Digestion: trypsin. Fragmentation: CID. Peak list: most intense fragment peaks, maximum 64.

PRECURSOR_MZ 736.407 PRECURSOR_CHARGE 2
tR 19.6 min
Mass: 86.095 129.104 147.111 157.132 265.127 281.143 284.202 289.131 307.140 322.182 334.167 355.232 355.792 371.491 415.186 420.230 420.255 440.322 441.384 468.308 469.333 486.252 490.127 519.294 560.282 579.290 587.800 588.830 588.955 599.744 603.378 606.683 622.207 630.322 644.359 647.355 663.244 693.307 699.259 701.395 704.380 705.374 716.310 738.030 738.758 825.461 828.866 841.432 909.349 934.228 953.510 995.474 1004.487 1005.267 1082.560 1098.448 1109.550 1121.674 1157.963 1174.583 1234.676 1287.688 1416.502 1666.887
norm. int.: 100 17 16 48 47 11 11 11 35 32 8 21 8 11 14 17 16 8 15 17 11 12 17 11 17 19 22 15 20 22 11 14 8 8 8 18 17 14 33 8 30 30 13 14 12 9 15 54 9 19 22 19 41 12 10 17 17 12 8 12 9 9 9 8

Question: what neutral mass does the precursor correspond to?
Evaluating 2 × (m/z − 1.00728) gives 1470.799 Da.

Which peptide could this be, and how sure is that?
- ALIGLYHGQVLC[+57.0215]K: 99%

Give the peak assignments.
86.10 immonium L/I
147.11 y1
157.13 a2
289.13 y2-H2O
307.14 y2
355.23 b4
420.23 y3
519.29 y4
579.29 y10-NH3 2+
587.80 y10 2+
630.32 y5-NH3
644.36 y11 2+
647.36 y5
704.38 y6
825.46 b8
841.43 y7
953.51 b9
1004.49 y8
1174.58 y10
1287.69 y11

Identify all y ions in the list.
y1, y2, y3, y4, y5, y6, y7, y8, y10 and y11.

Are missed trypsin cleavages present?
Missed sites: 0.